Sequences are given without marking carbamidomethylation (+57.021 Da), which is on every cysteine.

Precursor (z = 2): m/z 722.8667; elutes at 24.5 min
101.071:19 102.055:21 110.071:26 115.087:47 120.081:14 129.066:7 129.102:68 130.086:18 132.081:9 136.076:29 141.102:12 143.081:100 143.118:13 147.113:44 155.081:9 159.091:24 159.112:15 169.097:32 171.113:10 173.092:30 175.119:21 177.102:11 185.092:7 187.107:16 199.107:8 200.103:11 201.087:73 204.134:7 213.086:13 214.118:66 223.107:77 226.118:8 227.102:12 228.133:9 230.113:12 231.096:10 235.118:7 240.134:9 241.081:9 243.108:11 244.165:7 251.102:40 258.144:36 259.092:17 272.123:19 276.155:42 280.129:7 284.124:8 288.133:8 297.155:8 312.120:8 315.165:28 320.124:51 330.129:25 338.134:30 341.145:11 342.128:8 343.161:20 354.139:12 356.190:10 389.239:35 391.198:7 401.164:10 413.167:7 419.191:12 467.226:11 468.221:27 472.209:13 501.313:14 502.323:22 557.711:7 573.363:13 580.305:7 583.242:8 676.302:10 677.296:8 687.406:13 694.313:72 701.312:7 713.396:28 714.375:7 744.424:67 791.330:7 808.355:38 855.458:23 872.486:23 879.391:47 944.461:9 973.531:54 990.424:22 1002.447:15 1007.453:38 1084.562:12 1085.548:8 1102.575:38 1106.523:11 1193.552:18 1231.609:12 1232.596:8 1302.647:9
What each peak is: 143.08 is b2 | 129.10 is y1-H2O | 744.42 is y7 | 214.12 is b3 | 973.53 is y9 | 115.09 is a2 | 147.11 is y1 | 276.16 is y2 | 1102.58 is y10 | 258.14 is y2-H2O | 389.24 is y3 | 315.17 is a4 | 330.13 is int. AEE | 872.49 is y8 | 855.46 is y8-NH3 | 502.32 is y4 | 102.06 is E immonium | 343.16 is b4 | 101.07 is Q immonium | 272.12 is int. AAE | 130.09 is y1-NH3 | 573.36 is y5 | 687.41 is y6 | 1231.61 is y11 | 1084.56 is y10-H2O | 243.11 is int. GNA | 356.19 is int. GNAL | 401.16 is int. AAEE | 1302.65 is y12 | 312.12 is int. AEE-H2O | 1085.55 is y10-NH3 | 701.31 is b7
Top hit: AAAEETQGNALIEK 0.99
Calculated mass: 1443.7205 Da | Order not fixed by the main ion series: none

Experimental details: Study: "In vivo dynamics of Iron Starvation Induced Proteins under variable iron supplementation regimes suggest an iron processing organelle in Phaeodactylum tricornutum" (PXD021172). Sample from Phaeodactylum tricornutum. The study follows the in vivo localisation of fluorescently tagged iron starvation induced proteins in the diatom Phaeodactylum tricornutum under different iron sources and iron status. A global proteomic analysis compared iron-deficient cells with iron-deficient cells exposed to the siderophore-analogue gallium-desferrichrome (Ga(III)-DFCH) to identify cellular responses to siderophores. Recorded for this sample: material: cells. Enzymatic digestion was performed using trypsin. The instrument was Q Exactive Plus.